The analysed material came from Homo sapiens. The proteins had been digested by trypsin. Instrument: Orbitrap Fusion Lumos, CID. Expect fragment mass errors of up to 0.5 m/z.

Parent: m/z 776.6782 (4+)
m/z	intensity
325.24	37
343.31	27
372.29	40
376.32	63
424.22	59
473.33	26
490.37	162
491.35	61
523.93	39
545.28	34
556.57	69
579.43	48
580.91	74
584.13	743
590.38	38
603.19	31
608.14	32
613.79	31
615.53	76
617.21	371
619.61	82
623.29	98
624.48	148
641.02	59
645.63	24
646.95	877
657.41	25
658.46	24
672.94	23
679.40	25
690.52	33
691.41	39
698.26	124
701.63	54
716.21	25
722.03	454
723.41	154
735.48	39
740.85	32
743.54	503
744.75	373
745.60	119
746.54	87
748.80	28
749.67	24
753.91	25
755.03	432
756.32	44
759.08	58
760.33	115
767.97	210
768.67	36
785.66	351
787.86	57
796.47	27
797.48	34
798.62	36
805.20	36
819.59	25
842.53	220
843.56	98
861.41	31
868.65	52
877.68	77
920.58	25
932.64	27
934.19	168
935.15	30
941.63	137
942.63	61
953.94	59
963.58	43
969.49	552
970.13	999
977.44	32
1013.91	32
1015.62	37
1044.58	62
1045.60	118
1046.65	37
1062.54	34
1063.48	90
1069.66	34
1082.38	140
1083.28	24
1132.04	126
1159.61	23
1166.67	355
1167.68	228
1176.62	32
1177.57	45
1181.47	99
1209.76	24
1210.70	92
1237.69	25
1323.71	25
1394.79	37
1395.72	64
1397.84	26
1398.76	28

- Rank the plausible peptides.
  (tmt)-HLHSGQEAASPGPAPSLAPGAVVPTSVIAR
Probability: 99%
Next best: none found

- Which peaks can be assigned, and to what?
  * 743.54 = y7
* 842.53 = y8
* 941.63 = y9
* 1069.66 = y11
* 1166.67 = y12
* 584.13 = y12(2+)
* 1237.69 = y13
* 619.61 = y13(2+)
* 767.97 = y16(2+)
* 624.48 = b10(2+)
* 785.66 = b14(2+)
* 934.19 = b17(2+)
* 623.29 = b17(3+)
* 969.49 = b18(2+)
* 646.95 = b18(3+)
* 698.26 = b20(3+)
* 1082.38 = b21(2+)
* 722.03 = b21(3+)
* 1132.04 = b22(2+)
* 755.03 = b22(3+)
* 1181.47 = b23(2+)
* 1323.71 = b26(2+)
* 843.56 = y8+i
* 942.63 = y9+i
* 1167.68 = y12+i

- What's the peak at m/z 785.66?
  mz=785.66; ion=b14(2+); description=the first 14 residues (HLHSGQEAASPGPA), charge 2+

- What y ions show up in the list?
  y7, y8, y9, y11, y12, y13 and y16.

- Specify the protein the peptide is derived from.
  Tight junction-associated protein 1 (TJAP1, Q5JTD0), residues 205 to 234.